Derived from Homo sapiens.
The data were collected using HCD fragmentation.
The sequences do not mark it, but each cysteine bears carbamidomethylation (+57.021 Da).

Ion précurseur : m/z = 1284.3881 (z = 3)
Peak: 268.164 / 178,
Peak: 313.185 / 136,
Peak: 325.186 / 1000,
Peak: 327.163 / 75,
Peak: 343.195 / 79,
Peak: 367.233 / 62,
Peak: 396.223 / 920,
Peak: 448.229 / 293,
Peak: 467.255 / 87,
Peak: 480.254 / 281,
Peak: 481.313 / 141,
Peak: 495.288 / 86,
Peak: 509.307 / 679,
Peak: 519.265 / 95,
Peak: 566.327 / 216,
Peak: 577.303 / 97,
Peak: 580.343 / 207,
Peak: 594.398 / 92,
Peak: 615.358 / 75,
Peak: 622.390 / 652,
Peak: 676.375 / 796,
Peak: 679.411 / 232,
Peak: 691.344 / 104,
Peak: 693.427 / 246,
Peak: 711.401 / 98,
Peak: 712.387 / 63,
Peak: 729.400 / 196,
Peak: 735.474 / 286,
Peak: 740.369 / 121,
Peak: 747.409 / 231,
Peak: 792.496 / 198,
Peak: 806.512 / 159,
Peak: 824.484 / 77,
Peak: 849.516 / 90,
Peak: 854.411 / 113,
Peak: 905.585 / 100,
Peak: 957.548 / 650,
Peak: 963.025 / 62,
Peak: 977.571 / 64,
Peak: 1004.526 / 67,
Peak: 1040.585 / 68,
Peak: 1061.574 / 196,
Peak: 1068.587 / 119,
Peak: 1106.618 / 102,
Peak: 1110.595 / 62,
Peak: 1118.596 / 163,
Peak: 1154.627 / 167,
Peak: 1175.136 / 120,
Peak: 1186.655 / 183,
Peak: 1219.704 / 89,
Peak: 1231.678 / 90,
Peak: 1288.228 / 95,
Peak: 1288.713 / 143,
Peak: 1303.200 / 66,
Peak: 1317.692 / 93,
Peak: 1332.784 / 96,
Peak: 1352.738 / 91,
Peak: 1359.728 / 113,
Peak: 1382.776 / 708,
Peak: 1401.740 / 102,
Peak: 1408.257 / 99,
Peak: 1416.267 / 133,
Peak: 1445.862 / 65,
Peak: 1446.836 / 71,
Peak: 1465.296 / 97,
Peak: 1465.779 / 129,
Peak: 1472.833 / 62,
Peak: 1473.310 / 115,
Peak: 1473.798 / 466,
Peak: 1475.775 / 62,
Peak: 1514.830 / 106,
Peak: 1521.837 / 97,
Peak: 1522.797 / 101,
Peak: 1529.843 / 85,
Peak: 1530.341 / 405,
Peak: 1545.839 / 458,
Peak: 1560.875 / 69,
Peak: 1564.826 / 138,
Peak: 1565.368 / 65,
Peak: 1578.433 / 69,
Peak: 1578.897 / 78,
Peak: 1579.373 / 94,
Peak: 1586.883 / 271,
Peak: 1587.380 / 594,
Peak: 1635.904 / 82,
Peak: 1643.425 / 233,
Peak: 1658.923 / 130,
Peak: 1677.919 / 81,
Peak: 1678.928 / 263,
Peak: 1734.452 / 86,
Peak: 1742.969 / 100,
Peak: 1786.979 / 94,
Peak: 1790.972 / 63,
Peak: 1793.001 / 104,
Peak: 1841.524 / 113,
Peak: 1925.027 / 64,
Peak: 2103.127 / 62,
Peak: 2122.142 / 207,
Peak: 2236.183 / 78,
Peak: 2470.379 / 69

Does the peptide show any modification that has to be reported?
No.

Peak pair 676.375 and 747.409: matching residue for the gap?
Between the peaks lies a gap of 71.034, matching alanine (A), for which the residue mass is 71.037.

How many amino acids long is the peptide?
Number of residues: 35.

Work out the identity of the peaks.
y3 (343.195) | y4 (480.254) | y6 (676.375) | y7 (747.409) | y9 (957.548) | y11 (1186.655) | y13 (1382.776) | y14 (1545.839) | y15 (1658.923) | y16 (1786.979) | y19 (2122.142) | y19++ (1061.574) | y20 (2236.183) | y20++ (1118.596) | y21++ (1175.136) | y22++ (1231.678) | y23++ (1288.228) | y24++ (1352.738) | y26++ (1473.798) | y27++ (1530.341) | y28++ (1586.883) | y29++ (1643.425) | y30++ (1678.928) | y31++ (1742.969) | b3 (268.164) | b4 (367.233) | b5 (495.288) | b6 (566.327) | b7 (679.411) | b8 (792.496) | b9 (905.585) | y3-H2O (325.186) | y10-NH3 (1068.587) | y18-NH3++ (1004.526) | y25-NH3++ (1408.257) | y31-NH3++ (1734.452) | b29-H2O++ (1579.373) | internal-QAL (313.185) | internal-TQP (327.163) | internal-PVQA (396.223) | internal-PVHN (448.229) | internal-PVQAL (509.307) | internal-PLAPVH (615.358) | internal-PVQALL (622.390) | internal-PTHQIY (740.369) | y28++ iso1 (1587.380)

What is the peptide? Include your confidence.
* AVPVQALLLNQELLLNPTHQIYPVTQPLAPVHNPI: firm

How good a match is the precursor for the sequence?
Computed m/z 1284.3909, giving -2.2 ppm error.

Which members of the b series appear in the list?
b3, b4, b5, b6, b7, b8 and b9.

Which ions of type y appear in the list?
y3, y4, y6, y7, y9, y11, y13, y14, y15, y16, y19, y20, y21, y22, y23, y24, y26, y27, y28, y29, y30 and y31.

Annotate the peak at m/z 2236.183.
For m/z 2236.183, the assignment is y20: the last 20 residues (NPTHQIYPVTQPLAPVHNPI), charge 1+.